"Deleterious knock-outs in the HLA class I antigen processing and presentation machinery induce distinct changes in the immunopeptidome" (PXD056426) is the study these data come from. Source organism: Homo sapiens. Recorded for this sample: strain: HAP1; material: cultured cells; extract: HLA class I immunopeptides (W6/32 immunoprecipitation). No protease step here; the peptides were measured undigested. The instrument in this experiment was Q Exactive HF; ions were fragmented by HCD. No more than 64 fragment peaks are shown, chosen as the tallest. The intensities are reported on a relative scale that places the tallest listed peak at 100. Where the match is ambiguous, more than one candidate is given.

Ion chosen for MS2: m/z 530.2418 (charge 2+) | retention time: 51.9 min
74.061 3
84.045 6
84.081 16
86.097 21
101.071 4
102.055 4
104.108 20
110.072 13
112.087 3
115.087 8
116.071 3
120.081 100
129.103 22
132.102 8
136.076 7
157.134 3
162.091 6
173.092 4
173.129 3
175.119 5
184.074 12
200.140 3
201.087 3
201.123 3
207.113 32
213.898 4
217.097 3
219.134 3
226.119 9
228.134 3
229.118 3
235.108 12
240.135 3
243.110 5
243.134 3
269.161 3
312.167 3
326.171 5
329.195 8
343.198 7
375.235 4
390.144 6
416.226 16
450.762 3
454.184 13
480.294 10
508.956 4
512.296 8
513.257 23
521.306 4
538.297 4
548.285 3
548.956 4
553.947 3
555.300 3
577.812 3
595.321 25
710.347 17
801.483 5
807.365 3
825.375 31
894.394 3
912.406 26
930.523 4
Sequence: FSDDGYRTV
Assignment confidence: 99%
Formula: C46H66N12O17 | Calculated mass: 1058.4669 Da | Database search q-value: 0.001 | Source protein: Frizzled-7 (FZD7, O75084) | Location: 319-327 | Residues whose order the peaks leave open: T8-V9
Ion assignments:
- imm F, 120.081
- a2, 207.113
- y7, 825.375
- y8, 912.406
- y5, 595.321
- y6, 710.347
- b2, 235.108
- imm Y, 136.076
- y4, 538.297
- y3, 375.235
- imm R-NH3, 112.087
- b2-H2O, 217.097
- y2, 219.134
- y8-H2O, 894.394
- y2-H2O, 201.123
- imm T, 74.061
- y7-H2O, 807.365